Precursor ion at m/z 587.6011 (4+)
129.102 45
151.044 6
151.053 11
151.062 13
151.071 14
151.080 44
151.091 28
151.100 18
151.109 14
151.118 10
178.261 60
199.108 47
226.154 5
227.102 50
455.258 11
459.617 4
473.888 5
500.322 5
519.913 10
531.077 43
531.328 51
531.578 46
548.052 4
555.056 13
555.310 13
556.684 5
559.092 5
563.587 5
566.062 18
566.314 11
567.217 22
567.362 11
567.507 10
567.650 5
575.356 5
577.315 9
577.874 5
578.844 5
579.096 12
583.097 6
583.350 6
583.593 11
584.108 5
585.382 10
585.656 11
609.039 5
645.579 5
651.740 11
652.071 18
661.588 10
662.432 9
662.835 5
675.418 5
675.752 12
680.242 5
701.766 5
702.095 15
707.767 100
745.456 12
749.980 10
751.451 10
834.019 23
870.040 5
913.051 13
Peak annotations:
129.102,y1-H2O
199.108,a2
227.102,b2
455.258,int(PAKSA)
500.322,y14^3
531.077,y21^4
531.328,y21^4 isotope
531.578,y21^4 2nd isotope
575.356,y5
583.097,precursor-H2O^4
583.350,precursor-NH3^4
609.039,y18^3
651.740,y19^3
652.071,y19^3 isotope
675.418,y20^3
675.752,y20^3 isotope
707.767,y21^3
745.456,y7
749.980,y14^2
834.019,y16^2
913.051,y18^2
Candidates:
1) PEPAKSAPAPKKGSKKAVTKAQK (highly likely)
Modifications: none
Intensity explained: 51%
Cleavages seen: 8 of 22
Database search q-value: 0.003
Order not fixed by the main ion series: P1-E2, S6-A7, P8-A9, P10-K16, A17-V18, T19-K23

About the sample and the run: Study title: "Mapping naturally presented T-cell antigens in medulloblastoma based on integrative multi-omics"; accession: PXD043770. Taxon: Homo sapiens. Sample preparation did not include digestion with a protease. Recorded with HCD fragmentation (instrument: Orbitrap Fusion Lumos).